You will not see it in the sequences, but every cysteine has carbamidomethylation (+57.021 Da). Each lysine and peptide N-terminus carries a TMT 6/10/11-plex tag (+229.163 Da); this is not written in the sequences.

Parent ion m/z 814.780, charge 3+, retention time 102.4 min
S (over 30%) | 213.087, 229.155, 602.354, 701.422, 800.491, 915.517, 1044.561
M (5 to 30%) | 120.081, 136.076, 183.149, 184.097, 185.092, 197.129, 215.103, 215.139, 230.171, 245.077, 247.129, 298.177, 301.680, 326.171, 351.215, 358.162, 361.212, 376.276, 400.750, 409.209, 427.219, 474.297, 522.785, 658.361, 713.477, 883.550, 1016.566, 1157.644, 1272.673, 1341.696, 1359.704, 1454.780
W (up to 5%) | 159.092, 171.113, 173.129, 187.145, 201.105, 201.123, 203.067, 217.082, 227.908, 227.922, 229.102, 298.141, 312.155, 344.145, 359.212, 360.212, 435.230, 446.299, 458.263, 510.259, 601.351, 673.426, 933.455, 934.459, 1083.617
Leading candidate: MIQVVDEIDSITTLPDLTPL
Estimated probability: 98%
Theoretical neutral mass: 2441.3178 Da | Intensity explained: 75% | Backbone bonds with an ion: 11 of 19 | Protein: Protein SCO1 homolog, mitochondrial (SCO1, O75880) | Species: Homo sapiens | Cleavage: one end was not made by the enzyme | Stretches of unproven order: I11-T18, P19-L20
What each peak is:
- 173.129: int SI-CO
- 185.092: int PD-CO
- 187.145: int IT-CO
- 197.129: int IT-H2O
- 201.123: int SI
- 203.067: int DS
- 213.087: int PD
- 215.103: int VD
- 215.139: int IT
- 217.082: int DE-CO
- 229.155: y2
- 230.171: whole tag
- 245.077: int DE
- 326.171: int LPD
- 344.145: int VDE
- 358.162: int DEI
- 361.212: b1
- 427.219: int TLPD
- 446.299: a2
- 474.297: b2
- 602.354: b3
- 673.426: a4
- 701.422: b4
- 800.491: b5
- 915.517: b6
- 1016.566: a7
- 1044.561: b7
- 1157.644: b8
- 1272.673: b9
- 1341.696: b10-H2O
- 1359.704: b10
- 1454.780: b11-H2O

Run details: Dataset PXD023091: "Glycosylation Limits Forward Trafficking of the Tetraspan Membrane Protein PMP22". The sample under study is from Homo sapiens. The study asks how N-glycosylation and ER quality control factors limit plasma membrane trafficking of PMP22 and its Charcot-Marie-Tooth disease variants. Myc-tagged wild type, glycosylation-deficient N41Q and unstable L16P PMP22 were expressed in HEK293 cells and co-immunoprecipitated with anti-myc beads; interacting proteins were quantified by TMT 6-plex against mock (untagged) controls. Experimental condition: strain: HEK293; material: cell lysate; treatment: anti-myc co-immunoprecipitation (PMP22 bait); extract: anti-myc immunoprecipitate; method: TMT 6-plex, MudPIT LC-MS/MS. Cleaved with trypsin. Fragmented by HCD.